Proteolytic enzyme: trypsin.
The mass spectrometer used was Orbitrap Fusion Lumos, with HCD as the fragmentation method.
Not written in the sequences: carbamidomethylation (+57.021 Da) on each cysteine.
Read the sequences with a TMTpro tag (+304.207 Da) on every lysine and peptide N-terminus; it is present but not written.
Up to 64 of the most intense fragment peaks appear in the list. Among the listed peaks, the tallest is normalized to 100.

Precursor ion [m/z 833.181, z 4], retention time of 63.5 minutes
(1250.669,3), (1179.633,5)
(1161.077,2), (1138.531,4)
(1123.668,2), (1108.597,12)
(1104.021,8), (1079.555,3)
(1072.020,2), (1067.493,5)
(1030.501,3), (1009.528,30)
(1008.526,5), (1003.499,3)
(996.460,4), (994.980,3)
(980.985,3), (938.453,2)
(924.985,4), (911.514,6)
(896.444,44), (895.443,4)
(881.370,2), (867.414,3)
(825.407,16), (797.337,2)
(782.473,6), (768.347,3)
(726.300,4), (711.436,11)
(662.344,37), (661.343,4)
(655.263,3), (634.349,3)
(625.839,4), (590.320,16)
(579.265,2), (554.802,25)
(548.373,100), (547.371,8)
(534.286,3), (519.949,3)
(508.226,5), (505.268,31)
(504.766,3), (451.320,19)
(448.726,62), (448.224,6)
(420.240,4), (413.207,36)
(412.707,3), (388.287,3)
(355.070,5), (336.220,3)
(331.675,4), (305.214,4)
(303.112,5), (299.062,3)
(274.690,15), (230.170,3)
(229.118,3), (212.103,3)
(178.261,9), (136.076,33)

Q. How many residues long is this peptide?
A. Number of residues: 27.

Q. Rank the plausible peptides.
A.
* DGGQYALVAACAAGGQGHAM(+15.99)IVEAYPK	secure

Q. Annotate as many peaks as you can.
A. y1 = 451.320 | y2 = 548.373 | y2++ = 274.690 | y3 = 711.436 | y4 = 782.473 | y5 = 911.514 | y7 = 1123.668 | y15++ = 924.985 | b1 = 420.240 | b3 = 534.286 | b4 = 662.344 | b5 = 825.407 | b6 = 896.444 | b7 = 1009.528 | b8 = 1108.597 | b9 = 1179.633 | b10 = 1250.669 | b18++ = 994.980 | b19++ = 1030.501 | b20++ = 1104.021 | a4 = 634.349 | internal-VE = 229.118 | internal-AAC = 303.112 | immonium Y = 136.076 | tag ion = 305.214

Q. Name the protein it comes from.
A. Trifunctional enzyme subunit beta, mitochondrial (Hadhb, Q99JY0), residues 449 to 475.